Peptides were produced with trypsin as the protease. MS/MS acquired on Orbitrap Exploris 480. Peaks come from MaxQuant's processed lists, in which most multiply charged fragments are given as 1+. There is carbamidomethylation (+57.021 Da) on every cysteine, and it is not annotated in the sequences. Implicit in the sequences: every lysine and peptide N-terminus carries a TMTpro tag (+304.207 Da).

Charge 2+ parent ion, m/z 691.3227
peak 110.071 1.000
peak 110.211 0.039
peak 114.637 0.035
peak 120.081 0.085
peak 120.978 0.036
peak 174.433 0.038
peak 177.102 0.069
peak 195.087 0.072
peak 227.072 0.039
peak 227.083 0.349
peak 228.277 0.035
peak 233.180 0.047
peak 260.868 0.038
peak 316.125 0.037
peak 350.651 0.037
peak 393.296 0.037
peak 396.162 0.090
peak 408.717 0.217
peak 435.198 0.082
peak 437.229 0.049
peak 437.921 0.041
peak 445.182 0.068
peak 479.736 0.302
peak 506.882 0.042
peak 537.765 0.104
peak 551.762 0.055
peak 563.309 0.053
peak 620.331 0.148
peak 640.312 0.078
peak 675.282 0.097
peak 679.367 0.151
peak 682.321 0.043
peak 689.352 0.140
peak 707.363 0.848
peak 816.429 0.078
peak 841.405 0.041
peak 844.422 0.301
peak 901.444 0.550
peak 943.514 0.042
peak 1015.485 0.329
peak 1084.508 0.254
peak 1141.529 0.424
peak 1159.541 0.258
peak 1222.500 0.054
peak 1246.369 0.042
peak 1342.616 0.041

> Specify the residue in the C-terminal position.
Glycine, symbol G.

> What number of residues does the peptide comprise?
Its length is 14 residues.

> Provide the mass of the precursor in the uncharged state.
First m/z − 1.00728, then × 2: 1380.631 Da.

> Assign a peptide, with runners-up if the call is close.
GGSGGSHGGGSGFG
How sure: firm, 99%
Could also be: -

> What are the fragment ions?
675.282 → y8
563.309 → b4
620.331 → b5
707.363 → b6
844.422 → b7
901.444 → b8
479.736 → b9++
1015.485 → b10
551.762 → b11++
1159.541 → b12
689.352 → b6-H2O
1084.508 → b11-H2O
1141.529 → b12-H2O
679.367 → a6
816.429 → a7
682.321 → parent-H2O++
195.087 → internal HG
110.071 → imm. H
120.081 → imm. F

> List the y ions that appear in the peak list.
y8.

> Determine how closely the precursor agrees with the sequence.
Using the theoretical m/z of 691.3244, one obtains an error of -2.5 ppm.